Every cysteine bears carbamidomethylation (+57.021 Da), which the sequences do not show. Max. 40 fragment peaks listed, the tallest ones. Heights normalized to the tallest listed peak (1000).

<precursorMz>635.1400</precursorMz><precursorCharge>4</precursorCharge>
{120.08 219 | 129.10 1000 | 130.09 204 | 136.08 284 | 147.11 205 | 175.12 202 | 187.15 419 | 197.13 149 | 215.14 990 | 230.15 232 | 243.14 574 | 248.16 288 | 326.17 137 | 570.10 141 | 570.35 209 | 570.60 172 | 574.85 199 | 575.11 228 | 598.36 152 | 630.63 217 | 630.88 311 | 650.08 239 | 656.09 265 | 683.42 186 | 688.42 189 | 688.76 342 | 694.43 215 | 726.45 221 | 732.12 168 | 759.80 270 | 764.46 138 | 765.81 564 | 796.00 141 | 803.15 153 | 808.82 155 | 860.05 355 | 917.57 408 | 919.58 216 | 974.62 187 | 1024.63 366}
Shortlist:
  LETLDKNNVLAIRREIVALKTK 0.90
Mods: none | Mass error: +9.6 ppm | Share of listed intensity explained: 52% | Backbone bonds with an ion: 8 of 21 | From protein: Olfactomedin-4 (OLFM4, Q6UX06) | Residues: 201-222 | Taxon: Homo sapiens | Observed mass: 2536.531 Da | Residues the ladder does not order: N7-K20
Peak assignments:
mz,ion
129.10,y1-H2O
130.09,y1-NH3
147.11,y1
215.14,a2
230.15,y2-H2O
243.14,b2
248.16,y2
326.17,b3-H2O
630.63,precursor-H2O++++
630.88,precursor-NH3++++
656.09,y17+++
694.43,y18+++
732.12,y19+++
765.81,y20+++
808.82,y21+++
919.58,y16++
974.62,y17-H2O++

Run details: Organism(s): Homo sapiens. The proteins were cleaved with trypsin. The spectra were recorded with HCD fragmentation.